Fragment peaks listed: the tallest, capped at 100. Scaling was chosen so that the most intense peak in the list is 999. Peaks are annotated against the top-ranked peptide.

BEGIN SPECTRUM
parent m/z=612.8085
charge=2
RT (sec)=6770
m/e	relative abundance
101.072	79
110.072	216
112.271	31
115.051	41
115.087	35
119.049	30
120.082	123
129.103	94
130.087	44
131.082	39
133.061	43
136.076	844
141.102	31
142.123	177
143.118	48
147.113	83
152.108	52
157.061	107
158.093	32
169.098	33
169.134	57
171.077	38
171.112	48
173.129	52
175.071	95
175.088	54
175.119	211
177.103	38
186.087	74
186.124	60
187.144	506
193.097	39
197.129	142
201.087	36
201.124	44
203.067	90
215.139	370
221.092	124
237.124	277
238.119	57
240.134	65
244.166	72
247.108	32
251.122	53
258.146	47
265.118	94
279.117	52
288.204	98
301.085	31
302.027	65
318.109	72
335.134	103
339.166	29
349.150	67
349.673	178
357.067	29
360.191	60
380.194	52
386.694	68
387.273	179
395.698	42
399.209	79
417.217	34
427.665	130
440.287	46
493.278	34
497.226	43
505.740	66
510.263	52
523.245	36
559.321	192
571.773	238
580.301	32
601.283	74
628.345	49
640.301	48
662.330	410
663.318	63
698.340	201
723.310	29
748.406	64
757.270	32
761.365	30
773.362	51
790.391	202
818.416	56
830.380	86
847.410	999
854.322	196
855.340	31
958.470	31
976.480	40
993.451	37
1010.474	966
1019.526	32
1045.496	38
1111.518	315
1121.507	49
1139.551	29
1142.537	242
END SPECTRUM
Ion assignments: 175.119: y1, 288.204: y2, 387.273: y3, 559.321: y5, 662.330: y6, 790.391: y7, 395.698: y7^2+, 847.410: y8, 1010.474: y9, 505.740: y9^2+, 1111.518: y10, 215.139: b2, 723.310: b7, 158.093: y1-17, 773.362: y7-17, 386.694: y7-18^2+, 830.380: y8-17, 993.451: y9-17, 497.226: y9-17^2+, 197.129: b2-18, 360.191: b3-18, 417.217: b4-18, 187.144: a2, 186.087: internal GQ, 193.097: internal YG-28, 221.092: internal YG, 237.124: internal TY-28, 247.108: internal TY-18, 265.118: internal TY, 349.150: internal YGQ, 101.072: imm(Q), 136.076: imm(Y)
Candidate sequences:
1. ITYGQCGDVLR	99%
Mods: none
Monoisotopic mass: 1223.5969 Da
Backbone bonds with an ion: 10 of 10
Measured neutral mass: 1223.602 Da
Order taken from the database: none

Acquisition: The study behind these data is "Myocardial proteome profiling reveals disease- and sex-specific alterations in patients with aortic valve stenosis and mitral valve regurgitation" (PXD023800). Organism: Homo sapiens. Protease for the digest: trypsin. Fragment ions were generated by HCD.